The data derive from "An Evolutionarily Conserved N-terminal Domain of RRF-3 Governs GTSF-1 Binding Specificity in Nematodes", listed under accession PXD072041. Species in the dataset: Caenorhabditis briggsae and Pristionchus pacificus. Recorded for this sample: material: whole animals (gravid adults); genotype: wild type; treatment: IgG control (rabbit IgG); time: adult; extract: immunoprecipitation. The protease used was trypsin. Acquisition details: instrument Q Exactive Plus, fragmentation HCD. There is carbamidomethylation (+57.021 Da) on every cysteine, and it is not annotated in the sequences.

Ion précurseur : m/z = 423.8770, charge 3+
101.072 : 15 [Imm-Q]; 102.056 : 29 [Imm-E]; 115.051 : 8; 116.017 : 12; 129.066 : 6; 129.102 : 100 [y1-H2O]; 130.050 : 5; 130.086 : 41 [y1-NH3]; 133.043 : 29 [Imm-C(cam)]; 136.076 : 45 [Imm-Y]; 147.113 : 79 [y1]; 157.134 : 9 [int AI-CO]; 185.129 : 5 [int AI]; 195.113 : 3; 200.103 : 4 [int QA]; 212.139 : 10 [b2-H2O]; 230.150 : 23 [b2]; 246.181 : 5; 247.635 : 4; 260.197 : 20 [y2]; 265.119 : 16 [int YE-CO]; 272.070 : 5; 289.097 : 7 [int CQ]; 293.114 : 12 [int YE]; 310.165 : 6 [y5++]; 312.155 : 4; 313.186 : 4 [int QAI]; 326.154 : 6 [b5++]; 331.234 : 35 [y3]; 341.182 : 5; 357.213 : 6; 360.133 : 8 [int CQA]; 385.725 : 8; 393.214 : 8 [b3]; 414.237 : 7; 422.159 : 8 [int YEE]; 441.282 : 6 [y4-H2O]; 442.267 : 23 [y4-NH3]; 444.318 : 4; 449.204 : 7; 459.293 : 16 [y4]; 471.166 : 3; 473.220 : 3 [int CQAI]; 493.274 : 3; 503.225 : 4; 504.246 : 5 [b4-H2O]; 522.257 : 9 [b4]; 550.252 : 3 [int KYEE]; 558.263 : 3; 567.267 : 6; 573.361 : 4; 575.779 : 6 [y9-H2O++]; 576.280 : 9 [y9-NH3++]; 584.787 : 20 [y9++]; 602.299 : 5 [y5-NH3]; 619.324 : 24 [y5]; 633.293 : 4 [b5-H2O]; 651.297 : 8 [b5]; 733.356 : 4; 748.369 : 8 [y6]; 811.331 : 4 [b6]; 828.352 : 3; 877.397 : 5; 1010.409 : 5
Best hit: TKYEECQAIK
Confidence: near certain, 99%
Runners-up: none found
Modifications: only the fixed ones
Formula: C54H88N14O19S
Precursor error: +1.6 ppm
Source protein: Uncharacterized protein (WBGene00098367, A0A2A6C6W1)
Position in protein: 1349-1358
Organism: Pristionchus pacificus
Observed mass: 1268.609 Da
Residues the ladder does not order: none